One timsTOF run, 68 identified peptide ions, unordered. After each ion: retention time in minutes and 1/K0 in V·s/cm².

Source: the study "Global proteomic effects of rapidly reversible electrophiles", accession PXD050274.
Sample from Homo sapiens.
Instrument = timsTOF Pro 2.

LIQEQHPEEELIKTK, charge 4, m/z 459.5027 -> 1/K0 0.788, RT 23.8 min
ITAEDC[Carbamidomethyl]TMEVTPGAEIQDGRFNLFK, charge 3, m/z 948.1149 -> 1/K0 1.061, RT 39.5 min
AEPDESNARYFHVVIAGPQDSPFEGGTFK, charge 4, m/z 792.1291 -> 1/K0 1.024, RT 37.3 min
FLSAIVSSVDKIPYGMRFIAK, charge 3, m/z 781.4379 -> 1/K0 1.039, RT 43.5 min
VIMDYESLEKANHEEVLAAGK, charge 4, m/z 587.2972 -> 1/K0 0.889, RT 31.4 min
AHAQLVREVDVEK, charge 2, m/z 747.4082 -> 1/K0 1.001, RT 20.2 min
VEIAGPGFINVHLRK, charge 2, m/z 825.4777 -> 1/K0 1.090, RT 31.5 min
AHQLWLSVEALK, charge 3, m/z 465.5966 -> 1/K0 0.749, RT 35.8 min
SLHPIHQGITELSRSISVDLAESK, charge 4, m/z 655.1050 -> 1/K0 0.948, RT 34.3 min
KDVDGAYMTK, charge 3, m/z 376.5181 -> 1/K0 0.703, RT 16.9 min
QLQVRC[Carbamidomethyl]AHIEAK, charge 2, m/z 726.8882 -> 1/K0 0.973, RT 18.6 min
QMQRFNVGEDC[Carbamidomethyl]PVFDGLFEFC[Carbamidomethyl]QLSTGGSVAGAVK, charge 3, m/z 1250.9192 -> 1/K0 1.064, RT 48.6 min
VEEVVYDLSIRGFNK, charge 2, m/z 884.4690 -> 1/K0 1.130, RT 36.1 min
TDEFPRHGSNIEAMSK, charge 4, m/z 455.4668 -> 1/K0 0.799, RT 21.4 min
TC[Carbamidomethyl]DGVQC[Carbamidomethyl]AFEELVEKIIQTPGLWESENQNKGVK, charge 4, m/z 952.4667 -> 1/K0 1.087, RT 56.5 min
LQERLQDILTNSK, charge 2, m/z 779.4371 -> 1/K0 1.057, RT 30.4 min
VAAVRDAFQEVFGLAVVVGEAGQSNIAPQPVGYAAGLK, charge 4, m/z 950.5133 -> 1/K0 1.106, RT 53.6 min
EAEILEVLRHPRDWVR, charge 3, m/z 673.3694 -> 1/K0 0.899, RT 37.3 min
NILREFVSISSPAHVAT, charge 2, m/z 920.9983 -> 1/K0 1.127, RT 38.1 min
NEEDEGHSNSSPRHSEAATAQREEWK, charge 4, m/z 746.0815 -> 1/K0 0.937, RT 15.1 min
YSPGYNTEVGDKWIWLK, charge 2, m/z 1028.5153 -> 1/K0 1.164, RT 37.9 min
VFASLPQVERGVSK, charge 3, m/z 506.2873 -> 1/K0 0.810, RT 29.0 min
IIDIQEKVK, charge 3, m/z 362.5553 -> 1/K0 0.708, RT 23.3 min
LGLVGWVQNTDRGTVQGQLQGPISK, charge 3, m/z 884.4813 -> 1/K0 1.025, RT 37.6 min
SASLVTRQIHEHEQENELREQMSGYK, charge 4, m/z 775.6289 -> 1/K0 0.941, RT 25.2 min
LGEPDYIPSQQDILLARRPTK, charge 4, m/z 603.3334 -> 1/K0 0.837, RT 32.5 min
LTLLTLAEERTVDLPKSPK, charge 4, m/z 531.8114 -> 1/K0 0.827, RT 37.2 min
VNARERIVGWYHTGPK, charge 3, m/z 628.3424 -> 1/K0 0.882, RT 23.6 min
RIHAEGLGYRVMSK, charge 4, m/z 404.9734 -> 1/K0 0.729, RT 20.9 min
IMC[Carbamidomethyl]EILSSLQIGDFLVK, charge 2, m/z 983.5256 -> 1/K0 1.225, RT 52.8 min
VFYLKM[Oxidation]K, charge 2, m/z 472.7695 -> 1/K0 0.813, RT 22.1 min
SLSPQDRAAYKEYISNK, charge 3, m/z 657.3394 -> 1/K0 0.897, RT 23.6 min
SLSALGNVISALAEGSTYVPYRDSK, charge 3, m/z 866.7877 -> 1/K0 1.073, RT 48.9 min
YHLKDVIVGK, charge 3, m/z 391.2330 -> 1/K0 0.742, RT 23.5 min
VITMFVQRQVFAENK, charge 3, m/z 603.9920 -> 1/K0 0.832, RT 33.8 min
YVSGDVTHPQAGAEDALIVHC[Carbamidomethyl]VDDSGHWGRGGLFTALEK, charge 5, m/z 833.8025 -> 1/K0 1.019, RT 38.1 min
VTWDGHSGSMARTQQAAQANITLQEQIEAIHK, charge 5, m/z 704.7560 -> 1/K0 0.983, RT 32.1 min
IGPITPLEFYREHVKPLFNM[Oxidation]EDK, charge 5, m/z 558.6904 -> 1/K0 0.812, RT 42.2 min
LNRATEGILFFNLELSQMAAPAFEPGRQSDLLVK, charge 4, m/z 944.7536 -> 1/K0 1.065, RT 50.0 min
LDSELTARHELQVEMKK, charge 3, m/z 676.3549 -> 1/K0 0.912, RT 24.8 min
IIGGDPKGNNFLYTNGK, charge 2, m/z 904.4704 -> 1/K0 1.105, RT 27.8 min
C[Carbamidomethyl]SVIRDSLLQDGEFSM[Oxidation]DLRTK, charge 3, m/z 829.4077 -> 1/K0 1.023, RT 33.2 min
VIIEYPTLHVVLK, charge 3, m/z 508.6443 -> 1/K0 0.803, RT 37.9 min
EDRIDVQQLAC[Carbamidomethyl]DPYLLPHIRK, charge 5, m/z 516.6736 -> 1/K0 0.776, RT 35.6 min
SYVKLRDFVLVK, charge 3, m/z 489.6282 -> 1/K0 0.754, RT 32.0 min
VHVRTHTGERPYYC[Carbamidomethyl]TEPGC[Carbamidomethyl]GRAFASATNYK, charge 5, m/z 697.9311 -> 1/K0 0.956, RT 21.8 min
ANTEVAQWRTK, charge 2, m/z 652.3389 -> 1/K0 0.943, RT 20.1 min
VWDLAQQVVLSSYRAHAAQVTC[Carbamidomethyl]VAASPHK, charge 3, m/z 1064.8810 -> 1/K0 1.229, RT 37.8 min
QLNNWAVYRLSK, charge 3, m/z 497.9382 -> 1/K0 0.766, RT 30.7 min
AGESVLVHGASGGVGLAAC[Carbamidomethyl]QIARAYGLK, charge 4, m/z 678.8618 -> 1/K0 0.950, RT 39.2 min
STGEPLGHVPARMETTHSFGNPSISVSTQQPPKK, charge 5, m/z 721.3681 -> 1/K0 0.988, RT 26.9 min
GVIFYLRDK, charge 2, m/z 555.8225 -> 1/K0 0.885, RT 30.2 min
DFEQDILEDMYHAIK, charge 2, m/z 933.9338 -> 1/K0 1.142, RT 49.7 min
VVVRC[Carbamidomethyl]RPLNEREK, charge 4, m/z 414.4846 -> 1/K0 0.714, RT 14.7 min
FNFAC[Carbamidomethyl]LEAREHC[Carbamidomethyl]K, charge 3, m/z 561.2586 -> 1/K0 0.817, RT 27.5 min
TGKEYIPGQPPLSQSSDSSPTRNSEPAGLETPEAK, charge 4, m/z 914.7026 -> 1/K0 0.991, RT 27.7 min
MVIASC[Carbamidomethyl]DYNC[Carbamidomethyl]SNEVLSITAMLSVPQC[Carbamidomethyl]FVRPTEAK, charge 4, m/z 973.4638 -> 1/K0 1.127, RT 50.3 min
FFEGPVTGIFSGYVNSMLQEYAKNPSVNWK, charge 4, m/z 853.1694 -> 1/K0 1.040, RT 54.2 min
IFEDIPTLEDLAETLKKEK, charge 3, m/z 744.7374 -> 1/K0 0.937, RT 45.7 min
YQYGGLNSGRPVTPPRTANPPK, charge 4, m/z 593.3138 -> 1/K0 0.948, RT 23.2 min
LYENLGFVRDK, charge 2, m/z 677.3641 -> 1/K0 0.997, RT 29.3 min
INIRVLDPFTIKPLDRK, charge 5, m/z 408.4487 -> 1/K0 0.745, RT 37.0 min
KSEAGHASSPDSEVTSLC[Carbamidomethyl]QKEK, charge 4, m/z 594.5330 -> 1/K0 0.900, RT 18.5 min
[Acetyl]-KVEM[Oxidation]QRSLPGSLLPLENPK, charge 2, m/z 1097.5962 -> 1/K0 1.235, RT 38.0 min
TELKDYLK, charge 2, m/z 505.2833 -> 1/K0 0.863, RT 26.0 min
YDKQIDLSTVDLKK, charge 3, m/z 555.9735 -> 1/K0 0.825, RT 26.6 min
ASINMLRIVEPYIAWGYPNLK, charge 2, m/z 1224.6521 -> 1/K0 1.267, RT 49.3 min
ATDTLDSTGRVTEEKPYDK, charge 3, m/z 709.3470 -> 1/K0 0.940, RT 20.8 min